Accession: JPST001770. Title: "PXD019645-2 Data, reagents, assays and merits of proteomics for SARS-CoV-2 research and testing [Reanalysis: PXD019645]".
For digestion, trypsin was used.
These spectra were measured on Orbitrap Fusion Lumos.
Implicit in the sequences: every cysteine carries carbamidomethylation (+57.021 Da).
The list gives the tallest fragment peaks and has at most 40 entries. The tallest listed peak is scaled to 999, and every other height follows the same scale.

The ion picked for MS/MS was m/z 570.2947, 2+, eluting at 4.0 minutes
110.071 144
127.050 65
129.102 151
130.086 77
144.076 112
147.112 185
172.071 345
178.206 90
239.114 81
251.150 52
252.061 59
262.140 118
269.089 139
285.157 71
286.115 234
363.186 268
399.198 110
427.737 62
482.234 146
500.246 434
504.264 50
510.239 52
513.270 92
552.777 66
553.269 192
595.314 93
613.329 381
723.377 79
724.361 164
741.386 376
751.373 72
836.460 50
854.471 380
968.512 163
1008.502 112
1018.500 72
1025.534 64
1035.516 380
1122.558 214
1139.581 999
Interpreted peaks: immonium H 110.071, y1-H2O 129.102, y1-NH3 130.086, a2 144.076, y1 147.112, b2 172.071, int HT 239.114, int LH 251.150, y2 262.140, b3-NH3 269.089, int GNL 285.157, b3 286.115, y3 363.186, b4 399.198, y7 2+ 427.737, y4-H2O 482.234, y4 500.246, y9-H2O 2+ 504.264, y9 2+ 513.270, y5-H2O 595.314, y5 613.329, y6-H2O 723.377, y6-NH3 724.361, y6 741.386, y7-H2O 836.460, y7 854.471, y8 968.512, y9-NH3 1008.502, y9 1025.534, precursor 1139.581
Match: NGNLQLHTDK
ID confidence: 0.99
Could also be: none found
PTMs: none
Calculated mass: 1138.5731 Da
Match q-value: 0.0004